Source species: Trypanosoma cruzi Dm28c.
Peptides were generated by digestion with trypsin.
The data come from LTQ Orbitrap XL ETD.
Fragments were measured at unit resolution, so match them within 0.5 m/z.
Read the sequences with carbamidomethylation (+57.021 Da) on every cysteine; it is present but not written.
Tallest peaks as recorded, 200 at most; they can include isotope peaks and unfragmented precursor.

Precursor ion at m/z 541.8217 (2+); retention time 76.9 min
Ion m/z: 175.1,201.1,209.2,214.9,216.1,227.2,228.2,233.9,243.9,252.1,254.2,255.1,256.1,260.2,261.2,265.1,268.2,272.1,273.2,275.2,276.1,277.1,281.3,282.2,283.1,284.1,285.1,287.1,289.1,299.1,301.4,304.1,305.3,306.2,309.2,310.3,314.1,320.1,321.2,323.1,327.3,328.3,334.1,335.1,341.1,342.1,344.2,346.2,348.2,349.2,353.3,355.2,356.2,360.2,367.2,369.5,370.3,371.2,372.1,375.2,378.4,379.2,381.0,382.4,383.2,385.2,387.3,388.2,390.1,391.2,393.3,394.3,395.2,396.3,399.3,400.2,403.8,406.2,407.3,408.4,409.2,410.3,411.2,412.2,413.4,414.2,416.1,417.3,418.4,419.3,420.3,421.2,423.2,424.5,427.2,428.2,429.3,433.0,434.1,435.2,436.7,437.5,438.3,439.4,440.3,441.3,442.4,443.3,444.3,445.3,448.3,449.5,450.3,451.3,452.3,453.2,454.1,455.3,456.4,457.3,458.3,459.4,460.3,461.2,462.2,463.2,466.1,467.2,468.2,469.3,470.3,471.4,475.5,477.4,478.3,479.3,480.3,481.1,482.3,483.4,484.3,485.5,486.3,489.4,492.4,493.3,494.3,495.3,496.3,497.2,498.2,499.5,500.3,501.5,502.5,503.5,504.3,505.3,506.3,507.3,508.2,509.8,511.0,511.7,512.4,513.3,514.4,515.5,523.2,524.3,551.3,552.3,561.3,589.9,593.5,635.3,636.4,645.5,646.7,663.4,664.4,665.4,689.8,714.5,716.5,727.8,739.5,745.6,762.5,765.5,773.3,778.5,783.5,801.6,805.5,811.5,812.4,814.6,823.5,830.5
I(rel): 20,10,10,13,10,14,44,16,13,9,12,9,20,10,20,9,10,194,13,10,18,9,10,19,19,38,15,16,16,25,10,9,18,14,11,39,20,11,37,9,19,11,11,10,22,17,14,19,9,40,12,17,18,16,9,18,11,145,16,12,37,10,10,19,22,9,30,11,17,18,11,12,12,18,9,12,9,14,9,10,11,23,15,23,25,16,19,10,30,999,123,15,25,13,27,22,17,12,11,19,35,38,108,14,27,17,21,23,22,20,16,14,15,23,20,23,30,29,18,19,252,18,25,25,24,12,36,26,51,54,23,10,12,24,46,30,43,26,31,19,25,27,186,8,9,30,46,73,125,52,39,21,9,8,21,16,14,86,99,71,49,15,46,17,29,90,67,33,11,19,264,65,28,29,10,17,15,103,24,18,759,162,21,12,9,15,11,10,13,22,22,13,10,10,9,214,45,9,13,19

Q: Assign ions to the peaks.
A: y1+ at 175.1, y2+ at 272.1, b3+ at 310.3, y3+ at 419.3, y3+ M+1 at 420.3, b4+ at 438.3, b4+ M+1 at 439.4, y8++ at 486.3, b5+ at 551.3, b5+ M+1 at 552.3, y5+ at 645.5, b6+ at 664.4, b6+ M+1 at 665.4, b7+ at 811.5, b7+ M+1 at 812.4

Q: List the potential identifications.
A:
#1 [-17.0265]-QVVQLLFPR (99%)